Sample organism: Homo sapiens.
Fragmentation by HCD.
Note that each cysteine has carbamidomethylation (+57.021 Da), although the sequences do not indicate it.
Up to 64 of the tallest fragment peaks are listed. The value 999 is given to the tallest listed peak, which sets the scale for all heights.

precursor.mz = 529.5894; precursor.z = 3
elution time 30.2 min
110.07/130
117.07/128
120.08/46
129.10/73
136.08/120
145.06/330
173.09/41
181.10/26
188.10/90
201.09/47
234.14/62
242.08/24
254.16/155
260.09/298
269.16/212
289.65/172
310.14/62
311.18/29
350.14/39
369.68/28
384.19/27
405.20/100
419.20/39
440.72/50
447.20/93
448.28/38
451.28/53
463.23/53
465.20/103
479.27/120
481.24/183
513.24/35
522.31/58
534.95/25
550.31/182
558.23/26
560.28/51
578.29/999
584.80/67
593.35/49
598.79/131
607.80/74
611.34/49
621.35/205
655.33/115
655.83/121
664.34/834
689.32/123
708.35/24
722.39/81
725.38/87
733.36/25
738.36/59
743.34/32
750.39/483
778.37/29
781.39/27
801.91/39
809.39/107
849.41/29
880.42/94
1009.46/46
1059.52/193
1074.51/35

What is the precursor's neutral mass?
Evaluating 3 × (m/z − 1.00728) gives 1585.746 Da.

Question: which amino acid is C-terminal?
L/I, that is, leucine or isoleucine.

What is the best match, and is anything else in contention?
1) SGDPRPQAAEPPDHL	99%

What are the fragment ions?
269.16 y2; 384.19 y3; 481.24 y4; 578.29 y5; 289.65 y5^2; 778.37 y7; 849.41 y8; 1074.51 y10; 664.34 y12^2; 145.06 b2; 260.09 b3; 513.24 b5; 738.36 b7; 369.68 b7^2; 809.39 b8; 405.20 b8^2; 880.42 b9; 440.72 b9^2; 1009.46 b10; 463.23 y4-H2O; 560.28 y5-H2O; 689.32 y6-H2O; 655.33 y12-H2O^2; 242.08 b3-H2O; 117.07 a2; 781.39 a8; 173.09 int(AE-CO); 201.09 int(AE); 254.16 int(PR); 310.14 int(PPD); 350.14 int(PDH); 447.20 int(PPDH); 479.27 int(PRPQ); 550.31 int(PRPQA); 621.35 int(PRPQAA); 110.07 Imm-H; 655.83 y12-H2O^2+i

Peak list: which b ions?
b2, b3, b5, b7, b8, b9 and b10.

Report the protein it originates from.
Centrosomal protein of 170 kDa (CEP170, Q5SW79), residues 1384 to 1398 (shared; other genes: 1).